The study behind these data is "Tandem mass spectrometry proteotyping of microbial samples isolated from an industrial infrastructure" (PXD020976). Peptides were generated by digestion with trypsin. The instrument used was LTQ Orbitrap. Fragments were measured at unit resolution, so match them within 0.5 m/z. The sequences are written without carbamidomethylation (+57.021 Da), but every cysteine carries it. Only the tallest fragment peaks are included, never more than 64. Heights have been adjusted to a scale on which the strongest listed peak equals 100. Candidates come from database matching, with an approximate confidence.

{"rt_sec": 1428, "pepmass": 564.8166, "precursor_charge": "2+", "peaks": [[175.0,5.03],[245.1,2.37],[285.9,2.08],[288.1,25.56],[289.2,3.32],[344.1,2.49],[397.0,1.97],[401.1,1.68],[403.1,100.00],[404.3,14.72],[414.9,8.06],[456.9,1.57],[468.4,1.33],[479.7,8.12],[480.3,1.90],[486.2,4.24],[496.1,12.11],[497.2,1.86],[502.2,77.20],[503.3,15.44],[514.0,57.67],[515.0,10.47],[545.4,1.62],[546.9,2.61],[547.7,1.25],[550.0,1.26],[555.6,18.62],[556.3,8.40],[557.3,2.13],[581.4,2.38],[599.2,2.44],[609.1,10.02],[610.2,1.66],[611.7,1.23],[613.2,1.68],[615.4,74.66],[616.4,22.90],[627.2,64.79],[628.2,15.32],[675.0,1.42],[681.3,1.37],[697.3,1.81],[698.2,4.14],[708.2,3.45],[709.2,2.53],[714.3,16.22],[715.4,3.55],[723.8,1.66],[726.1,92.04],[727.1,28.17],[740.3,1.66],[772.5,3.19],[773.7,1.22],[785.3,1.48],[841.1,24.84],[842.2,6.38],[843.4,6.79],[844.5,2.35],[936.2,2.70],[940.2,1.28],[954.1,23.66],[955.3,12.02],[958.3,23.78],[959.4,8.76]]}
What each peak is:
- y1, 175.0
- b3, 285.9
- y2, 288.1
- y3, 403.1
- y3 isotope, 404.3
- b4, 414.9
- y8++, 479.7
- a5, 486.2
- b5-H2O, 496.1
- b5-H2O isotope, 497.2
- y4, 502.2
- y4 isotope, 503.3
- b5, 514.0
- b5 isotope, 515.0
- precursor-H2O++, 555.6
- a6, 599.2
- b6-H2O, 609.1
- b6-H2O isotope, 610.2
- y5, 615.4
- y5 isotope, 616.4
- b6, 627.2
- b6 isotope, 628.2
- a7, 698.2
- b7-H2O, 708.2
- y6, 714.3
- y6 isotope, 715.4
- b7, 726.1
- b7 isotope, 727.1
- b8, 841.1
- b8 isotope, 842.2
- y7, 843.4
- y7 isotope, 844.5
- b9-H2O, 936.2
- b9, 954.1
- b9 isotope, 955.3
- y8, 958.3
- y8 isotope, 959.4
Peptide matches:
- GIDEVLVDLR: confident
Elemental formula: C49H85N13O17
Theoretical neutral mass: 1127.6186 Da
Mass error: +0.0 ppm
Intensity explained: 93%
Backbone bonds with an ion: 8 of 9
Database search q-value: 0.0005
Precursor neutral mass: 1127.619 Da
Order not fixed by the main ion series: G1-I2